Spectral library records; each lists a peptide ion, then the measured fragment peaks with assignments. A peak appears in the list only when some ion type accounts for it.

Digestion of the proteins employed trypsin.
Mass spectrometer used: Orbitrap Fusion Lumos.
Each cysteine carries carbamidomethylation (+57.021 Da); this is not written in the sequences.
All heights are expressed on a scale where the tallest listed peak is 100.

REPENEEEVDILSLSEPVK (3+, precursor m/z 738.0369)
102.055	11	E immonium
129.102	4	y1-H2O
130.086	4	y1-NH3
147.113	13	y1
169.133	7	PV-CO internal
173.128	4	LS-CO internal
183.112	7	LS-H2O internal
197.128	6	PV internal
201.123	14	LS internal
211.107	5	EV-H2O internal
215.102	4	VD internal
229.118	4	EV internal
241.082	3	EE-H2O internal
259.092	5	EE internal
286.150	13	b2
314.135	4	SEP internal
343.233	45	y3
378.170	3	b6++
454.266	11	y4-H2O
472.279	10	y4
498.699	4	b8-NH3++
512.245	10	b4
559.306	22	y5
614.256	5	b10++
626.288	16	b5
672.391	18	y6
727.333	3	a6
741.414	3	y7-H2O
755.330	27	b6
759.422	69	y7
856.381	4	a7
872.505	49	y8
884.372	35	b7
985.416	5	a8
985.593	8	y9
996.392	3	b8-NH3
1013.415	80	b8
1100.615	23	y10
1112.483	15	b9
1199.685	3	y11
1210.492	4	b10-NH3
1227.510	100	b10
1340.594	9	b11
Confidence: high, 99%

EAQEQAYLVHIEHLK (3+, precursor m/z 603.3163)
101.071	24	Q immonium
102.055	7	a1
110.071	20	H immonium
129.102	10	y1-H2O
130.086	7	y1-NH3
136.076	13	Y immonium
147.113	15	y1
173.092	21	a2
183.076	29	b2-H2O
200.103	17	AQ internal
201.086	6	b2
207.112	6	AY-CO internal
235.107	8	AY internal
240.098	17	QE-H2O internal
249.159	4	YL-CO internal
251.150	6	HI internal
258.108	19	QE internal
260.197	15	y2
277.154	4	YL internal
311.135	52	b3-H2O
329.145	12	b3
348.192	8	AYL internal
363.166	5	QAY internal
380.193	10	HIE internal
397.255	14	y3
440.177	19	b4-H2O
517.252	6	HIEH internal
526.298	18	y4
639.381	27	y5
666.874	7	y11-H2O++
731.401	14	y12-H2O++
731.894	10	y12-NH3++
776.439	100	y6
875.509	63	y7
988.594	50	y8
1151.656	52	y9
1222.692	57	y10
1333.726	42	y11-NH3
1350.750	11	y11
1479.791	20	y12
1589.838	18	y13-H2O
1590.833	22	y13-NH3
Confidence: high, 99%

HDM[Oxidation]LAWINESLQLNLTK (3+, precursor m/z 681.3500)
101.071	20	Q immonium
110.071	14	H immonium
129.102	16	y1-H2O
130.086	15	y1-NH3
147.113	40	y1
159.091	37	W immonium
248.160	15	y2
253.092	10	b2
475.287	25	y4
513.213	18	b4
584.248	89	b5
588.370	33	y5
699.409	22	y6-NH3
706.326	18	b6-CH4SO
716.430	33	y6
742.338	18	a6
770.325	100	b6
829.520	12	y7
883.408	20	b7
916.539	43	y8
1045.585	16	y9
1142.603	13	y10-NH3
1159.631	31	y10
Confidence: high, 99%

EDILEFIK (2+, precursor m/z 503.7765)
102.055	8	a1
120.080	4	F immonium
129.102	9	y1-H2O
130.086	13	y1-NH3
147.113	33	y1
199.180	7	IL-CO internal
201.123	6	DI-CO internal
215.139	3	LE-CO internal
217.082	10	a2
227.066	19	b2-H2O
227.175	6	IL internal
229.117	1	DI internal
233.164	9	FI-CO internal
242.186	3	y2-H2O
243.134	23	LE internal
245.076	23	b2
249.123	5	EF-CO internal
260.196	26	y2
261.160	3	FI internal
277.118	16	EF internal
325.200	2	y5++
340.150	10	b3-H2O
342.202	2	DIL internal
356.217	6	ILE internal
358.161	4	b3
390.202	31	LEF internal
407.266	41	y3
453.232	10	b4-H2O
471.245	3	b4
518.296	21	y4-H2O
536.307	71	y4
582.276	4	b5-H2O
631.378	3	y5-H2O
649.391	100	y5
762.474	28	y6
877.499	10	y7
Confidence: high, 99%

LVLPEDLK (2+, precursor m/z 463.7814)
129.102	11	y1-H2O
130.086	5	y1-NH3
147.112	10	y1
183.149	5	LP-CO internal
185.165	95	a2
199.108	3	PE-CO internal
211.144	4	LP internal
213.159	53	b2
227.102	6	PE internal
242.185	2	y2-H2O
260.197	23	y2
326.245	1	b3
340.188	2	LPE internal
342.129	38	PED internal
357.706	2	y6++
375.223	14	y3
455.213	34	LPED internal
486.251	3	y4-H2O
504.264	6	y4
583.310	5	y5-H2O
601.318	100	y5
696.392	6	y6-H2O
714.402	66	y6
813.469	10	y7
Confidence: high, 99%

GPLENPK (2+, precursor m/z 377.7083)
102.055	5	E immonium
127.086	100	a2
129.102	23	y1-H2O
130.086	11	y1-NH3
147.113	23	y1
155.081	49	b2
183.149	15	PL-CO internal
211.143	7	PL internal
212.104	3	NP internal
215.139	11	LE-CO internal
226.154	17	y2-H2O
243.134	11	LE internal
244.092	3	EN internal
244.165	99	y2
340.191	4	y6-H2O++
341.182	16	y3-NH3
357.175	5	LEN internal
358.208	30	y3
469.239	15	y4-H2O
487.251	43	y4
600.333	91	y5
697.387	32	y6
Confidence: high, 99%